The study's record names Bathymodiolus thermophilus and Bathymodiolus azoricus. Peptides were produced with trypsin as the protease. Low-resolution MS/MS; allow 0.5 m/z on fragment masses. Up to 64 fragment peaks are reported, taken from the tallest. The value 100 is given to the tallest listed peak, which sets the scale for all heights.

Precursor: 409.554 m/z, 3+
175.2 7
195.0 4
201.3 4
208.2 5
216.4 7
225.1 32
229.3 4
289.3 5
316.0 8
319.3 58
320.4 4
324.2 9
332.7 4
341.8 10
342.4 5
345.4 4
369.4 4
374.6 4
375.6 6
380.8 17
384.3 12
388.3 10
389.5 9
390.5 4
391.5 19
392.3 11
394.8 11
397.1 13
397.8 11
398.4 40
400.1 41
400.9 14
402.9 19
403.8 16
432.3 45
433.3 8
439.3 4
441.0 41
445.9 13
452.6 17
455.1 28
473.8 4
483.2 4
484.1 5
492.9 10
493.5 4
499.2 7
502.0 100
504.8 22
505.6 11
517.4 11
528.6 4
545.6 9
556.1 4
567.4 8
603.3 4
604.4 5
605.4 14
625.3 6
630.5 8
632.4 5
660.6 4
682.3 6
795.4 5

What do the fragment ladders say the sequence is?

The precursor's neutral mass is 1225.640 Da, given m/z 409.554 and charge 3+.

y fragments, read from the C-terminus, starting with one water and one proton (19.018):
y1 175.2: +156.2 = R
y3 319.3: +144.1 = a gap (could be G + S, in either order)
y4 432.3: +113.0 = L/I
From the final y ion to the full peptide (MH+): 794.3 = an unresolved gap

b-ion ladder, read starting at the N-terminus, from a single proton (1.007):
b2 225.1: +224.1 = a gap (could be H + S, in either order)
b3 324.2: +99.1 = V
b4 439.3: +115.1 = D
b5 567.4: +128.1 = K/Q
b6 682.3: +114.9 = D
b7 795.4: +113.1 = L/I

That gives [224.1 Da]VD(K/Q)DLL[144.1 Da]R; these steps do not settle the rest. Read L as L or I.

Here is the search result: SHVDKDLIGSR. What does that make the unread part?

SH accounts for the 224.1 gap (calc. 224.091).
GS accounts for the 144.1 gap (calc. 144.053).
The peptide's calculated mass is 1225.641 Da.

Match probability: 99%
Peaks accounted for:
175.2	y1
225.1	b2
319.3	y3
324.2	b3
341.8	b6 2+
380.8	y10 3+
394.8	y7 2+
398.4	b7 2+
432.3	y4
433.3	y4 iso1
439.3	b4
445.9	b8-H2O 2+
452.6	y8 2+
455.1	b8 2+
502.0	y9 2+
567.4	b5
682.3	b6
795.4	b7